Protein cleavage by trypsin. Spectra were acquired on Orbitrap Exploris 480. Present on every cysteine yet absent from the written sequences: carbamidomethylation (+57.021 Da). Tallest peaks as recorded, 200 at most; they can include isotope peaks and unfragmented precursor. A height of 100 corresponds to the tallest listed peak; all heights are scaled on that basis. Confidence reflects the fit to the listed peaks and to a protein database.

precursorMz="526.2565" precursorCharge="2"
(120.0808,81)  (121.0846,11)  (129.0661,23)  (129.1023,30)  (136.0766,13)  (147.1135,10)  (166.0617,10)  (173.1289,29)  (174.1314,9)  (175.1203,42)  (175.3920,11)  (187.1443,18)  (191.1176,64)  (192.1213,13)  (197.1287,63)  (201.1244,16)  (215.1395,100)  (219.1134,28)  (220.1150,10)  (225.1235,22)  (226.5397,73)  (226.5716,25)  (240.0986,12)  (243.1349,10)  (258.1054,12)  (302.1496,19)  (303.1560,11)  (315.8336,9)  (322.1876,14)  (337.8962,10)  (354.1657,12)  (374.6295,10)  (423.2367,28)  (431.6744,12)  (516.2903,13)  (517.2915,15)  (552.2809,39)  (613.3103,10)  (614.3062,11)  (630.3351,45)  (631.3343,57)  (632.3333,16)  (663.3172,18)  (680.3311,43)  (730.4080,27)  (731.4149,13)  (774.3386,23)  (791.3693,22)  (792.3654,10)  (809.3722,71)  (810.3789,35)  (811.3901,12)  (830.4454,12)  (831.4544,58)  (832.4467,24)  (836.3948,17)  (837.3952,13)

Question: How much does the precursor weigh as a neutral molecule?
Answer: 1050.498 Da [(m/z − 1.00728) × 2].

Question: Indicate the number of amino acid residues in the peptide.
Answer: Its length is 8 residues.

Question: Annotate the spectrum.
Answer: 120.0808 imm. F | 121.0846 imm. F isotope | 175.1203 y1 | 215.1395 a2 | 225.1235 b2-H2O | 243.1349 b2 | 322.1876 y2 | 354.1657 b3-H2O | 423.2367 y3 | 552.2809 y4 | 663.3172 y5-NH3 | 680.3311 y5 | 791.3693 y6-H2O | 792.3654 y6-H2O isotope | 809.3722 y6 | 810.3789 y6 isotope

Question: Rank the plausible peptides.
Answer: {"EIEQETFR": 0.99}

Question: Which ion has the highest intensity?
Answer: Peak at m/z 215.1395, assigned a2: the first 2 residues (EI), charge 1+, minus CO.